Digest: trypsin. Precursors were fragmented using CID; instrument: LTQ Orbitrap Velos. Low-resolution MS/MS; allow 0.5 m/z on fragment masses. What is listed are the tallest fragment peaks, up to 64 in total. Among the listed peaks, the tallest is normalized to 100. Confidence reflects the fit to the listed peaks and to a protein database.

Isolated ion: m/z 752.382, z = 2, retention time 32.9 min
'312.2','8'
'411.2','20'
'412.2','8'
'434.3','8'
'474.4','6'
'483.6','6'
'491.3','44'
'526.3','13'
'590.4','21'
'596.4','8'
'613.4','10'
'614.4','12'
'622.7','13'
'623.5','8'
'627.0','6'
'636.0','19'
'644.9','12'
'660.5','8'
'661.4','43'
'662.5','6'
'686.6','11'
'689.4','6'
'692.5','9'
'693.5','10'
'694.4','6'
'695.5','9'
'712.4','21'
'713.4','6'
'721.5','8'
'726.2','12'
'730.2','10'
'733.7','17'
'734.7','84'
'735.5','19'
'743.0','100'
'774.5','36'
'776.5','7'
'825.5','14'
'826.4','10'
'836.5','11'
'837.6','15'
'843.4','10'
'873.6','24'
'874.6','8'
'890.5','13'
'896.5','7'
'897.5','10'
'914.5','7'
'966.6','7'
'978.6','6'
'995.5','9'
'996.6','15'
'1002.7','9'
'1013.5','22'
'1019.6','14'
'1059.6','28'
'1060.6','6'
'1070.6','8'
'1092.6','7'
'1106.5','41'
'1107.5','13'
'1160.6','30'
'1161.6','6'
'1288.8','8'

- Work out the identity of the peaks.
  y(4) 434.3 | y(5) 491.3 | y(6) 590.4 | y(7) 661.4 | y(8) 774.5 | y(9) 873.6 | y(10) 1002.7 | y(11) 1059.6 | y(12) 1160.6 | y(13) 1288.8 | y(13) 2+ 644.9 | y(14) 2+ 695.5 | b(8) 843.4 | b(9) 914.5 | b(10) 1013.5 | b(11) 1070.6 | y(14)-H2O 2+ 686.6 | b(6)-H2O 613.4 | b(6)-NH3 614.4 | b(7)-H2O 712.4 | b(8)-H2O 825.5 | b(9)-H2O 896.5 | b(9)-NH3 897.5 | b(10)-H2O 995.5 | b(10)-NH3 996.6 | prec-H2O 2+ 743.0 | y(7) iso1 662.5 | y(9) iso1 874.6 | y(11) iso1 1060.6 | y(12) iso1 1161.6

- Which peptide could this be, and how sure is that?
  NTQTGEVIAVGSEAK
Assignment confidence: 0.90